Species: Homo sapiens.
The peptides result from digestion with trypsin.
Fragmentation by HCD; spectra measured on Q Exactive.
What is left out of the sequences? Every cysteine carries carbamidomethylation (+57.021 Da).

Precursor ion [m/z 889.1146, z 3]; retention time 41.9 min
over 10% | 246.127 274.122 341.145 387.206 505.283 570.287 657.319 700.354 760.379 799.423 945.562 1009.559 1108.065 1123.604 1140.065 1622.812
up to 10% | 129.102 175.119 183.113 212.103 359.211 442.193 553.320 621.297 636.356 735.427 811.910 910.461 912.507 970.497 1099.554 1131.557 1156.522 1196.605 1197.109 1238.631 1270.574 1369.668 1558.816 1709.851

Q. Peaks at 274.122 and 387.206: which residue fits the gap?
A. Peak-to-peak difference 113.084; matches leucine or isoleucine (L/I), residue mass 113.084.

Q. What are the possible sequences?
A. CIIPNETKSPGVMDNPLVM(ox)HQLR
Assignment confidence: 99%

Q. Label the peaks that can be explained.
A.
- 175.119: y1
- 553.320: y4
- 700.354: y5
- 799.423: y6
- 912.507: y7
- 1009.559: y8
- 505.283: y8²⁺
- 1123.604: y9
- 1238.631: y10
- 1369.668: y11
- 1622.812: y14
- 811.910: y14²⁺
- 1709.851: y15
- 1140.065: y20²⁺
- 760.379: y20³⁺
- 1196.605: y21²⁺
- 274.122: b2
- 387.206: b3
- 636.356: y5-CH4SO
- 735.427: y6-CH4SO
- 945.562: y8-CH4SO
- 1558.816: y14-CH4SO
- 910.461: y16-H2O²⁺
- 1108.065: y20-CH4SO²⁺
- 1131.557: y20-NH3²⁺
- 246.127: a2
- 359.211: a3
- 212.103: int PN
- 341.145: int PNE
- 442.193: int PNET
- 570.287: int PNETK
- 657.319: int PNETKS
- 1197.109: y21²⁺ isotope